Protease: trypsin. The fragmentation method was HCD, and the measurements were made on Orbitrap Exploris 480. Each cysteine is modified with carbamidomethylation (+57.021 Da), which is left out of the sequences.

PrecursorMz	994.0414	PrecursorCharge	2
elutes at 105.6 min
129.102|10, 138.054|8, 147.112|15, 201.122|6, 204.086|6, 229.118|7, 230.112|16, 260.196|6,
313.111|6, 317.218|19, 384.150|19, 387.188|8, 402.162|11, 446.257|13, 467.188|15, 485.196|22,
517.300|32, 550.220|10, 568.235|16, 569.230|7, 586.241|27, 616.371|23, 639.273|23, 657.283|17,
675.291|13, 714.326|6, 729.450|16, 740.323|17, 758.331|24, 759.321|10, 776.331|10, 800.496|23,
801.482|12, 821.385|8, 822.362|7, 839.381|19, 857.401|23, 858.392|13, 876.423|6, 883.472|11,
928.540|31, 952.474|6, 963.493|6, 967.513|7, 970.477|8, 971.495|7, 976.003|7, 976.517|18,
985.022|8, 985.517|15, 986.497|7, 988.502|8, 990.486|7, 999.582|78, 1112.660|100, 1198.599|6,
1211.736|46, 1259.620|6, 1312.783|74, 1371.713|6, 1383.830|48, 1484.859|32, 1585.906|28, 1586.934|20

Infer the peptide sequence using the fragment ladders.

Precursor (2+) at m/z 994.0414: neutral mass 1986.068 Da.

The y series goes from the C-terminus, and its starting value is water plus a proton (19.018):
y1 147.112: +128.094 = K
y2 260.196: +113.084 = L/I
y3 317.218: +57.022 = G
y4 446.257: +129.039 = E
y5 517.300: +71.043 = A
y6 616.371: +99.071 = V
y7 729.450: +113.079 = L/I
y8 800.496: +71.046 = A
y9 928.540: +128.044 = Q
y10 999.582: +71.042 = A
y11 1112.660: +113.078 = L/I
y12 1211.736: +99.076 = V
y13 1312.783: +101.047 = T
y14 1383.830: +71.047 = A
y15 1484.859: +101.029 = T
y16 1585.906: +101.047 = T
The whole peptide (MH+) lies 401.17 above the last y ion, matching a gap that this step does not resolve

b series from the N-terminal end, starting value H+ (1.007):
b ion 402.162: +401.155 = a gap that this step does not resolve
b ion 675.291: +273.129 = a gap, perhaps C(+57.02) + L/I, or S + W
b ion 776.331: +101.040 = T
b ion 988.502: +212.171 = a gap, perhaps L/I + V
b ion 1371.713: +383.211 = a gap that this step does not resolve

Combined: {401.155}TTATVLAQALVAEGLK. These steps give only the mass of each gap. L stands for leucine or isoleucine, which have the same mass.

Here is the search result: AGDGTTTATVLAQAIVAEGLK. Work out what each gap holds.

401.155: AGDGT, 401.155 by calculation
The peptide's calculated mass is 1986.063 Da.

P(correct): 99%
Assigned peaks: 129.102 [y1-H2O], 147.112 [y1], 201.122 [internal TV], 260.196 [y2], 317.218 [y3], 384.150 [b5-H2O], 402.162 [b5], 446.257 [y4], 485.196 [b6-H2O], 517.300 [y5], 586.241 [b7-H2O], 616.371 [y6], 657.283 [b8-H2O], 675.291 [b8], 729.450 [y7], 758.331 [b9-H2O], 776.331 [b9], 800.496 [y8], 857.401 [b10-H2O], 928.540 [y9], 970.477 [b11-H2O], 985.022 [precursor-H2O++], 985.517 [precursor-NH3++], 988.502 [b11], 999.582 [y10], 1112.660 [y11], 1211.736 [y12], 1312.783 [y13], 1371.713 [b15], 1383.830 [y14], 1484.859 [y15], 1585.906 [y16]